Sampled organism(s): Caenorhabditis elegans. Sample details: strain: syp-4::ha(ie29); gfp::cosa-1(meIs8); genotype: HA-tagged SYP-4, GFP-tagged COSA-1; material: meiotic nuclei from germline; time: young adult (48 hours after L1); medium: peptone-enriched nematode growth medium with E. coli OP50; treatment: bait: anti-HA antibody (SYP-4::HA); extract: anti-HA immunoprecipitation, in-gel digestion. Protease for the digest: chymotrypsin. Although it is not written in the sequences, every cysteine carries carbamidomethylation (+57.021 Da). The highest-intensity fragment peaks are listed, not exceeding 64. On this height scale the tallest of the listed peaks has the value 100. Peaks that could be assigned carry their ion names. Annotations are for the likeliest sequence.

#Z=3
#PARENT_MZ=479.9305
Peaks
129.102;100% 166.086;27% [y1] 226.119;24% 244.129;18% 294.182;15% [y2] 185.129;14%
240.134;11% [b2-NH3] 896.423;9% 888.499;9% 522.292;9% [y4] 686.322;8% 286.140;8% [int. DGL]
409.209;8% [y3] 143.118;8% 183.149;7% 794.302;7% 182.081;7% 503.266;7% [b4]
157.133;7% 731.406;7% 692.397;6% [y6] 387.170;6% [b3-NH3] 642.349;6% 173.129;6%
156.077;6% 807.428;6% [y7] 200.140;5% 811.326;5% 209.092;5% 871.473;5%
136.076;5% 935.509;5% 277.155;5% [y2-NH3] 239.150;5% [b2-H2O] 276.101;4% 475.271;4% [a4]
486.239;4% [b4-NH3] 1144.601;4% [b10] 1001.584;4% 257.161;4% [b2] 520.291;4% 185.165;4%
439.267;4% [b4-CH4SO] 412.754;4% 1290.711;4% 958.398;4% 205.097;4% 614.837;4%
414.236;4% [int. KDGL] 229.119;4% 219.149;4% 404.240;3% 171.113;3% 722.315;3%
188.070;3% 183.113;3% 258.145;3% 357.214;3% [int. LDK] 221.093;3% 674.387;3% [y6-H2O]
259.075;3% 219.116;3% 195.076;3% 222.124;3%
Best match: KQM[Oxidation]VKDGLLDKF
Match probability: 99%
Molecular formula: C64H108N16O19S
Precursor error: -0.0 ppm
Cleavage: one end was not made by the enzyme
Order not fixed by the main ion series: K1-Q2, M3-V4, G7-L8